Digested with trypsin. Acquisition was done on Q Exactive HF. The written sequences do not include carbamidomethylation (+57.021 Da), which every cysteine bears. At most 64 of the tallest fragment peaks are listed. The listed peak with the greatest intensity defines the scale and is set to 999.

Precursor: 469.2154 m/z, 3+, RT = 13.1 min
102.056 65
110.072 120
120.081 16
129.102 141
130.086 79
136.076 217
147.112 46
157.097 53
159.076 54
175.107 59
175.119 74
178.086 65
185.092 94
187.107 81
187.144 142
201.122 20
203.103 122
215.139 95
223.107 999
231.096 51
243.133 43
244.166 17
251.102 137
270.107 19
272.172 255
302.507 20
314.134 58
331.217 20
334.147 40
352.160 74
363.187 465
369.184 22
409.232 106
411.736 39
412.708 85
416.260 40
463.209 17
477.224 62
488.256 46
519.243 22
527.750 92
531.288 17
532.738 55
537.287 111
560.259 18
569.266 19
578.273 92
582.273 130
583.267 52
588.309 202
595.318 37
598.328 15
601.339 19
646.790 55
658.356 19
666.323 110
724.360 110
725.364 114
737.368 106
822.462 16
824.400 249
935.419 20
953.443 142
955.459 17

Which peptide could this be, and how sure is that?
SYTTESAEQHPR, confident, 99%

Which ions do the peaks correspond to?
102.06 (imm E), 110.07 (imm H), 136.08 (imm Y), 159.08 (internal SA), 175.11 (internal TT-CO), 175.12 (y1), 185.09 (internal TT-H2O), 203.10 (internal TT), 223.11 (a2), 231.10 (internal TE), 251.10 (b2), 272.17 (y2), 369.18 (y6²⁺), 409.23 (y3), 412.71 (y7²⁺), 463.21 (parent-H2O³⁺), 477.22 (y8²⁺), 527.75 (y9²⁺), 537.29 (y4), 569.27 (y10-H2O²⁺), 578.27 (y10²⁺), 737.37 (y6), 824.40 (y7), 953.44 (y8)

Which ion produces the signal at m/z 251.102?
mz=251.102; ion=b2; description=the first 2 residues (SY), charge 1+

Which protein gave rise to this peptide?
Presequence protease, mitochondrial (100120144, A0A7M7G4T9), residues 535 to 546.

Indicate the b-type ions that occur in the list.
b2.